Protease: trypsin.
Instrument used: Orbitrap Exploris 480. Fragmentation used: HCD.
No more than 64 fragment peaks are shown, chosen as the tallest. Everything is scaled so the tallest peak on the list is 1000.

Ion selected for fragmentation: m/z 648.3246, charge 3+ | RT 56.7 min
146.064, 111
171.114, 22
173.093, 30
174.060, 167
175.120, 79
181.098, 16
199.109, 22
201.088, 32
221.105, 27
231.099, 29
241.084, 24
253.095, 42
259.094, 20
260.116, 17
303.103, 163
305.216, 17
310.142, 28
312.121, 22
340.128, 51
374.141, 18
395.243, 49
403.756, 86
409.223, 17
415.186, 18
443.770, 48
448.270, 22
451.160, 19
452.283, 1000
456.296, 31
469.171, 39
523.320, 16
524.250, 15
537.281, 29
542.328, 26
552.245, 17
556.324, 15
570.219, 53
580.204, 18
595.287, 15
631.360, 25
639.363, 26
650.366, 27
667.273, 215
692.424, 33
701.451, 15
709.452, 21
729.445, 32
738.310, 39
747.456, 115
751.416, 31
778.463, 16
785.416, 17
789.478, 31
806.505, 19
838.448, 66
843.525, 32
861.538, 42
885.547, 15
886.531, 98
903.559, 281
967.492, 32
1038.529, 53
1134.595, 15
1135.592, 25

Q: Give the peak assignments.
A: 175.120: y1 +R, 456.296: y4 +PLA, 709.452: y6 +PR, 806.505: y7 +P, 403.756: y7++, 903.559: y8 +P, 452.283: y8++, 785.416: y14++, 174.060: b1 +(+42.01)-M, 303.103: b2 +E, 374.141: b3 +A, 692.424: y6-NH3, 789.478: y7-NH3, 395.243: y7-NH3++, 886.531: y8-NH3, 443.770: y8-NH3++, 146.064: a1, 171.114: internal PT-CO, 173.093: internal EA-CO, 181.098: internal PT-H2O, 199.109: internal PT, 201.088: internal EA, 231.099: internal TE, 253.095: internal HD, 310.142: internal DPP, 340.128: internal SHD, 415.186: internal PTES, 448.270: internal PPPR, 469.171: internal ESHD, 552.245: internal PTESH, 667.273: internal PTESHD

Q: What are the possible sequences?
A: (+42.01)-MEAPTESHDPPPRPLAR (prob. 0.99)